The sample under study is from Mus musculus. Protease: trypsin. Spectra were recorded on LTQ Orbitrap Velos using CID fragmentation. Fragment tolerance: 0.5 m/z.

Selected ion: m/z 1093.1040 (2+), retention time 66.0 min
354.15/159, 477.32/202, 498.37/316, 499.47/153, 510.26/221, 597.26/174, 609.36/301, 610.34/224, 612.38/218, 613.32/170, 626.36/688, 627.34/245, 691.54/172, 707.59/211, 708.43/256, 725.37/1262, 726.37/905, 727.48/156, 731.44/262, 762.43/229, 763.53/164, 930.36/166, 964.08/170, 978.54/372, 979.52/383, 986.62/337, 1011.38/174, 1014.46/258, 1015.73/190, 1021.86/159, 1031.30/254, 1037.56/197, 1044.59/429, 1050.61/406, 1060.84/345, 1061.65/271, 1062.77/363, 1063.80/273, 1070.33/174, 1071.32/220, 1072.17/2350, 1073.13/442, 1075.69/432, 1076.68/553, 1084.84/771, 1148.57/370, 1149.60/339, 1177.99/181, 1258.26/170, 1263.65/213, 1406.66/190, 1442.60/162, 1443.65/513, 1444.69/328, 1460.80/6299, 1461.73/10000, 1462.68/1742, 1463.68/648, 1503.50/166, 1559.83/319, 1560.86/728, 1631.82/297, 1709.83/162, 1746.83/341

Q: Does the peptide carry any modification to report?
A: Yes. Present: a TMT 6/10/11-plex tag on K19.

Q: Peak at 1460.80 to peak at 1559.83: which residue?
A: The observed gap, 99.03, agrees with the residue mass of valine (V), 99.07.

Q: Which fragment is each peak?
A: 477.32 -> y2; 609.36 -> b6-NH3; 626.36 -> b6; 627.34 -> b6 M+1; 708.43 -> b7-NH3; 725.37 -> b7; 762.43 -> y5; 978.54 -> y7; 979.52 -> y17++; 1037.56 -> b10; 1076.68 -> b11-H2O; 1148.57 -> y9; 1149.60 -> y9 M+1; 1460.80 -> y12; 1559.83 -> y13

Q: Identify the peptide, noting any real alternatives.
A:
- VQVLDAVPTNGLTDADVTK(+229.16) [0.99]

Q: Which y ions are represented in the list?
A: y2, y5, y7, y9, y12, y13 and y17.

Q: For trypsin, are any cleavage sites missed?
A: None present.

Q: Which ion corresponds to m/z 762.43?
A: The ion y5 accounts for m/z 762.43: the last 5 residues (ADVTK), charge 1+.